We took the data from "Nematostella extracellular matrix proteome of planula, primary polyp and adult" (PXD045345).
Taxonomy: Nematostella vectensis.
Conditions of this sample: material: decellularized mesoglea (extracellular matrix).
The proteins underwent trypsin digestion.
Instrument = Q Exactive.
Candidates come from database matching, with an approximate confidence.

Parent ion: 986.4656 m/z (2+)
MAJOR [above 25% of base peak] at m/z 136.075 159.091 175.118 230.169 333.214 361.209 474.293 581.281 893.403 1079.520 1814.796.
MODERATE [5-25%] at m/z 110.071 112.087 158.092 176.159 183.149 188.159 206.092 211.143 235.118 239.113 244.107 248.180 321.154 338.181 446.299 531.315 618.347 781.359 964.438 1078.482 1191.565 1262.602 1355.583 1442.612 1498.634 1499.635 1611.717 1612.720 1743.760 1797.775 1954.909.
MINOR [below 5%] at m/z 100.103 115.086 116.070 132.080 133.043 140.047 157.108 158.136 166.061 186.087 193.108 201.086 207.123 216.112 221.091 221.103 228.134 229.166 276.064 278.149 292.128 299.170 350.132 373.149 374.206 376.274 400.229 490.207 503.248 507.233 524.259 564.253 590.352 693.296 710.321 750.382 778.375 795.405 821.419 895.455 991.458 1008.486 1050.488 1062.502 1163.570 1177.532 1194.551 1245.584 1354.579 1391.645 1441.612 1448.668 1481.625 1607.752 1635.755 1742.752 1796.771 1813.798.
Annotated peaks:
ion	m/z
imm(R-NH3)	112.087
imm(C(cam))	133.043
imm(Y)	136.075
y1-H2O+	157.108
y1-NH3+	158.092
imm(W)	159.091
y1+	175.118
internal AN	186.087
internal AE	201.086
internal GW-CO	216.112
internal NL	228.134
intact tag	230.169
internal GW	244.107
internal C[Carbamidomethyl]D	276.064
internal ANL	299.170
y2-NH3+	321.154
a1+	333.214
y2+	338.181
b1+	361.209
internal EGW	373.149
a2+	446.299
b2+	474.293
y3-NH3+	507.233
y3+	524.259
b3+	531.315
y4-NH3+	564.253
y4+	581.281
a4+	590.352
b4+	618.347
y5-NH3+	693.296
y5+	710.321
a5+	750.382
b5+	778.375
y6+	781.359
b6+	893.403
b7+	964.438
y8-NH3+	991.458
y8+	1008.486
a8+	1050.488
y9-NH3+	1062.502
b8+	1078.482
y9+	1079.520
a9+	1163.570
y10-NH3+	1177.532
b9+	1191.565
y10+	1194.551
b10-NH3+	1245.584
b10+	1262.602
y11+	1354.579
b11+	1391.645
y12+	1441.612
b12+	1448.668
y13+	1498.634
y14+	1611.717
Best hit: [TMT6plex]-MLGSC[Carbamidomethyl]DANLAEGWYR
Certainty: 99%
PTMs: a TMT 6/10/11-plex tag on the N-terminus and carbamidomethylation on C5
Formula: C82[13C]4H131N22[15N]O26S2
Theoretical neutral mass: 1970.9182 Da
Mass error: -0.8 ppm
Backbone bonds with an ion: 14 of 14
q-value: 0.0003
Protein match: Uncharacterized protein (NEMVEDRAFT_v1g213259, A7SJL2)
Species: Nematostella vectensis
Neutral mass: 1970.917 Da
Order taken from the database: none